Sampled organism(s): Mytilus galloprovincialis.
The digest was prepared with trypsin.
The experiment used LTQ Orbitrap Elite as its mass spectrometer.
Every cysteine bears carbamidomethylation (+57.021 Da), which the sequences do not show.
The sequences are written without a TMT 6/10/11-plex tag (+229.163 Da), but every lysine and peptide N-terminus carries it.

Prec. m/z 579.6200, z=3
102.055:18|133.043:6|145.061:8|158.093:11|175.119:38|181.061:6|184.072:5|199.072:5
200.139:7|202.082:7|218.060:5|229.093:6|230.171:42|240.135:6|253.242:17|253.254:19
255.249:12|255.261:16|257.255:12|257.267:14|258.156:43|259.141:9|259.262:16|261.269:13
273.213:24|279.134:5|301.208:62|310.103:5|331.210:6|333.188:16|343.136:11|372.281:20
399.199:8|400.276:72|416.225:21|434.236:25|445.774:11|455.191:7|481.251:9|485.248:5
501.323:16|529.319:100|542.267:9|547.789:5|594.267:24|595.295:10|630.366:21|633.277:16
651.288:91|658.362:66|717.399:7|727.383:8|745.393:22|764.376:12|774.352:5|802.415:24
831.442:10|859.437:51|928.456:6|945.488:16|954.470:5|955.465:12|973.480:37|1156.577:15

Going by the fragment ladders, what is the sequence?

The 3+ precursor at m/z 579.6200 corresponds to a neutral mass of 1735.838 Da.

The y series goes from the C-terminus, and its starting value is water plus a proton (19.018):
y1 175.119: +156.101 = R
y3 333.188: +158.069 = possibly A + S, or G + T (order not shown)
y4 434.236: +101.048 = T
y5 594.267: +160.031 = C(+57.02)
y6 651.288: +57.021 = G
y7 764.376: +113.088 = L/I
The gap from the last y ion to the whole peptide (MH+) is 972.47, which corresponds to a gap that this step does not resolve

Take a proton (1.007) as the start and read the b series from the N-terminus:
b1 301.208: +300.201 = A with the terminal +229.16
b2 400.276: +99.068 = V
b3 529.319: +129.043 = E
b4 658.362: +129.043 = E
b5 745.393: +87.031 = S
b6 802.415: +57.022 = G
b7 859.437: +57.022 = G
b8 973.480: +114.043 = N

These singly charged ions give only part of the sequence: AVEESGGNLGCT<158.069>R. L = Leu or Ile.

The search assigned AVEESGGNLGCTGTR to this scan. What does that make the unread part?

158.069: GT, 158.069 by calculation
Its calculated mass is 1735.836 Da, and the precursor gives 1735.838.

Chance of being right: 99%
Marked peaks: 102.055 Imm-E; 133.043 Imm-C(cam); 145.061 internal SG; 158.093 y1-NH3; 175.119 y1; 184.072 internal SGG-H2O; 202.082 internal SGG; 218.060 internal GC; 229.093 internal GGN; 230.171 intact tag; 258.156 y2-H2O; 259.141 y2-NH3; 273.213 a1; 301.208 b1; 333.188 y3; 372.281 a2; 400.276 b2; 416.225 y4-H2O; 434.236 y4; 501.323 a3; 529.319 b3; 594.267 y5; 630.366 a4; 633.277 y6-H2O; 651.288 y6; 658.362 b4; 717.399 a5; 727.383 b5-H2O; 745.393 b5; 764.376 y7; 802.415 b6; 831.442 a7; 859.437 b7; 945.488 a8; 955.465 b8-H2O; 973.480 b8